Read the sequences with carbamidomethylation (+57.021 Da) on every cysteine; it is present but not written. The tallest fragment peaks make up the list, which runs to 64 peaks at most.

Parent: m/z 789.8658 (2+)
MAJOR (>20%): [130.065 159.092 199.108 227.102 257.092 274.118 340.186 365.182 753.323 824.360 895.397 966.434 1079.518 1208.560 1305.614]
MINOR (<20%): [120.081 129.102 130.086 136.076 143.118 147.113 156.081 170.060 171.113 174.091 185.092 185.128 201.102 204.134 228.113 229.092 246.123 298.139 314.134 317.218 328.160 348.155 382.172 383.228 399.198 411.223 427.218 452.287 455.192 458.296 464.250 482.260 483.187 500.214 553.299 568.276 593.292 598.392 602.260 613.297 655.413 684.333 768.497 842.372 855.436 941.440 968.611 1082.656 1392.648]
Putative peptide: WSPELAAACEVW(+31.99)K
P(correct): 90%
Modified residues: dioxidation on W12; Formula: C71H103N17O22S; Monoisotopic mass: 1577.7184 Da; Precursor mass error: -0.9 ppm; Bond coverage: 12 of 12; Order not shown by the fragments: none
Marked peaks: 147.113 [y1], 365.182 [y2], 464.250 [y3], 593.292 [y4], 753.323 [y5], 824.360 [y6], 895.397 [y7], 966.434 [y8], 1079.518 [y9], 1208.560 [y10], 1305.614 [y11], 1392.648 [y12], 274.118 [b2], 500.214 [b4], 613.297 [b5], 684.333 [b6], 129.102 [y1-H2O], 130.086 [y1-NH3], 348.155 [y2-NH3], 246.123 [a2], 185.092 [int(SP)], 185.128 [int(LA)], 199.108 [int(PE-CO)], 227.102 [int(PE)], 314.134 [int(SPE)], 340.186 [int(PEL)], 411.223 [int(PELA)], 427.218 [int(SPEL)], 482.260 [int(PELAA)], 553.299 [int(PELAAA)], 159.092 [imm W]

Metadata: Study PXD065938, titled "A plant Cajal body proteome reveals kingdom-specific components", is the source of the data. The sample is from Nicotiana benthamiana. Sample conditions: material: leaf; extract: streptavidin-enriched biotinylated proteins; treatment: biotin labelling; method: Q Exactive HF, top7; pooled peak list. Protease used: trypsin. Fragments with a clear isotope pattern were recalculated as singly charged ions.